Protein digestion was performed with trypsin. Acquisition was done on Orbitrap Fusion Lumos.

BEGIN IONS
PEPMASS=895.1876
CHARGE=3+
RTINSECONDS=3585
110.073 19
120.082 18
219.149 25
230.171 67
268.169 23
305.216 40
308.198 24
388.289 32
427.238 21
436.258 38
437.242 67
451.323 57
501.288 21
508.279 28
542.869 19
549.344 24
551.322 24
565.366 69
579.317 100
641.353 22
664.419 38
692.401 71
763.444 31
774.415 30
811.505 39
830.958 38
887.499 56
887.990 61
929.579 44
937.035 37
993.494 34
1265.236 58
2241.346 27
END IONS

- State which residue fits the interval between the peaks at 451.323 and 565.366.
  Observed difference: 114.043. Matching residue: asparagine (N). Residue mass: 114.043.

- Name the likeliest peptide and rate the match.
  [TMTpro]-MLAEDELRDAVLLVFVNK[TMTpro]
Probability: 0.99

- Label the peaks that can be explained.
  * 120.082 = immonium F
* 305.216 = cleaved tag
* 436.258 = b(1)
* 451.323 = y(1)
* 549.344 = b(2)
* 565.366 = y(2)
* 774.415 = b(11)^2+
* 811.505 = y(4)
* 830.958 = b(12)^2+
* 887.499 = b(13)^2+
* 937.035 = b(14)^2+
* 993.494 = b(6)

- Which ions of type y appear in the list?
  y1, y2 and y4.